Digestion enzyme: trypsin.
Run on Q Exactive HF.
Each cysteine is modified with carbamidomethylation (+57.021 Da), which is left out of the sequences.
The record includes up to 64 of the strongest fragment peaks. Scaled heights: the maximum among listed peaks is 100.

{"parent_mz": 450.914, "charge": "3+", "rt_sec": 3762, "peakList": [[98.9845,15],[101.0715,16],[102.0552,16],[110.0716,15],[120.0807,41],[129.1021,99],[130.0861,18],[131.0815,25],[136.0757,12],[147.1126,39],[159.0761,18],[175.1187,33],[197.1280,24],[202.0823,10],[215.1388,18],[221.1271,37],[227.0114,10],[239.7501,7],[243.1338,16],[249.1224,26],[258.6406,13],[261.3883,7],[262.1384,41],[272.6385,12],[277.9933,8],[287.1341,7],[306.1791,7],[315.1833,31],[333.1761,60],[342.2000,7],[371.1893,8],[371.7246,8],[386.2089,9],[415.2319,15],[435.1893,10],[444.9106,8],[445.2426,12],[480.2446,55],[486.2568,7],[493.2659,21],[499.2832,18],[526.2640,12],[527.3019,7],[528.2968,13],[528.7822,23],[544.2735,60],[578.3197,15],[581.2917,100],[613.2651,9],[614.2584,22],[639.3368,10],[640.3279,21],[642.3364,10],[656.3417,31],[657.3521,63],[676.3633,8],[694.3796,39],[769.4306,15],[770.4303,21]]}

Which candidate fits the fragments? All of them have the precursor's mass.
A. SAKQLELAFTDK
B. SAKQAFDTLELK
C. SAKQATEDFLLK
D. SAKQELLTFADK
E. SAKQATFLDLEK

Chosen: D (SAKQELLTFADK). Number of matched b and y ions: 8 for A, 3 for B, 3 for C, 12 for D and 3 for E.

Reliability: very strong
Fragment matches: 147.1126 is y1 | 262.1384 is y2 | 333.1761 is y3 | 480.2446 is y4 | 581.2917 is y5 | 694.3796 is y6 | 159.0761 is b2 | 415.2319 is b4 | 544.2735 is b5 | 272.6385 is b5++ | 657.3521 is b6 | 770.4303 is b7 | 129.1021 is y1-H2O | 130.0861 is y1-NH3 | 676.3633 is y6-H2O | 526.2640 is b5-H2O | 639.3368 is b6-H2O | 640.3279 is b6-NH3 | 131.0815 is a2 | 444.9106 is p-H2O+++ | 445.2426 is p-NH3+++ | 197.1280 is internal LT-H2O | 215.1388 is internal LT | 221.1271 is internal TF-CO | 243.1338 is internal EL | 249.1224 is internal TF | 371.1893 is internal QEL | 435.1893 is internal TFAD | 499.2832 is internal KQEL | 101.0715 is imm Q | 102.0552 is imm E | 120.0807 is imm F